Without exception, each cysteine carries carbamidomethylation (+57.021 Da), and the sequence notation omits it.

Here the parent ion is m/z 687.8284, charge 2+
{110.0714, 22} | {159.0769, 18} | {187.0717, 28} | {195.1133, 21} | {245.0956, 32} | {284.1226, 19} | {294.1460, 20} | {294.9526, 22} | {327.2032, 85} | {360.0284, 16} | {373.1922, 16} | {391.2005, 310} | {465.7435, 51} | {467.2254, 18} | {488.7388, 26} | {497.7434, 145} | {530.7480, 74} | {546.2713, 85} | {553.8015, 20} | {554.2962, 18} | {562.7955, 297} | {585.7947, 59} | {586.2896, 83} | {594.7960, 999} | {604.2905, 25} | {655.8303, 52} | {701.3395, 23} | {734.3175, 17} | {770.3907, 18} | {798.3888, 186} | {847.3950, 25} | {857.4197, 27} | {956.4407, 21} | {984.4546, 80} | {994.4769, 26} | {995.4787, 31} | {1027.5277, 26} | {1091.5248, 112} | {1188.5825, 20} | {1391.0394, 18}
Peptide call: GEPPHSELHPM(ox)K, 0.99
Theoretical neutral mass: 1373.6398 Da
Precursor mass error: +1.8 ppm
Matched intensity: 87%
Bond coverage: 9 of 11
Source protein: Serine/threonine-protein kinase 24 (STK24, Q9Y6E0)
Order not fixed by the main ion series: G1-E2, M11-K12
Assigned peaks:
{110.0714, 22} immonium H | {159.0769, 18} a2 | {187.0717, 28} b2 | {195.1133, 21} internal PP | {245.0956, 32} internal PM(ox) | {284.1226, 19} b3 | {294.1460, 20} y2 | {294.9526, 22} unknown | {327.2032, 85} y3-CH4SO | {360.0284, 16} unknown | {373.1922, 16} y3-H2O | {391.2005, 310} y3 | {465.7435, 51} y8-CH4SO++ | {467.2254, 18} internal HSEL | {488.7388, 26} y8-H2O++ | {497.7434, 145} y8++ | {530.7480, 74} unknown | {546.2713, 85} y9++ | {553.8015, 20} unknown | {554.2962, 18} unknown | {562.7955, 297} y10-CH4SO++ | {585.7947, 59} y10-H2O++ | {586.2896, 83} y10-NH3++ | {594.7960, 999} y10++ | {604.2905, 25} unknown | {655.8303, 52} prec-CH4SO++ | {701.3395, 23} internal PHSELH | {734.3175, 17} b7 | {770.3907, 18} y6 | {798.3888, 186} unknown | {847.3950, 25} b8 | {857.4197, 27} y7 | {956.4407, 21} unknown | {984.4546, 80} b9 | {994.4769, 26} y8 | {995.4787, 31} y8 isotope | {1027.5277, 26} y9-CH4SO | {1091.5248, 112} y9 | {1188.5825, 20} y10 | {1391.0394, 18} unknown

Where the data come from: The sample is from Homo sapiens. The protease here was trypsin. Fragmentation technique: HCD.